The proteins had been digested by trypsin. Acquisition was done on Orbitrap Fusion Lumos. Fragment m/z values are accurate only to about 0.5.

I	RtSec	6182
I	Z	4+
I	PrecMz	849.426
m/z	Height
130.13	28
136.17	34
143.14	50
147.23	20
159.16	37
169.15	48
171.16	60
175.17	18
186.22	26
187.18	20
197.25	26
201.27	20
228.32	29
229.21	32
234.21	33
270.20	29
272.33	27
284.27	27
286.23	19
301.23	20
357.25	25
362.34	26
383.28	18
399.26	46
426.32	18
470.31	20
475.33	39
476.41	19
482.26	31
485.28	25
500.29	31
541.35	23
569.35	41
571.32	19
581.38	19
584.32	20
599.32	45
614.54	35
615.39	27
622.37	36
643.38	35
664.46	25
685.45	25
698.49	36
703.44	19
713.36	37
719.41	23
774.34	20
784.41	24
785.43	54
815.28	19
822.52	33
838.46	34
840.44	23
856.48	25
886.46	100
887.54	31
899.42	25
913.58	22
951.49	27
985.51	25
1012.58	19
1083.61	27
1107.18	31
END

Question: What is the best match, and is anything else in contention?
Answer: AVVEGLEGTLNVPVSDTVNWTNNVTYM(ox)LQSK - 99%

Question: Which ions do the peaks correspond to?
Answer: 147.23 [y1+], 234.21 [y2+], 362.34 [y3+], 475.33 [y4+], 622.37 [y5+], 785.43 [y6+], 886.46 [y7+], 985.51 [y8+], 1107.18 [y19++], 171.16 [b2+], 270.20 [b3+], 399.26 [b4+], 569.35 [b6+], 698.49 [b7+], 856.48 [b9+], 1083.61 [b11+], 130.13 [y1-NH3+], 838.46 [b9-H2O+], 951.49 [b10-H2O+], 143.14 [a2+], 136.17 [imm. Y], 159.16 [imm. W], 887.54 [y7+ iso1]

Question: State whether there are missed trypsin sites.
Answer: There are none.

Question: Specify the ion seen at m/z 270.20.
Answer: The ion b3+ gives the peak at m/z 270.20; it corresponds to the first 3 residues (AVV), charge 1+.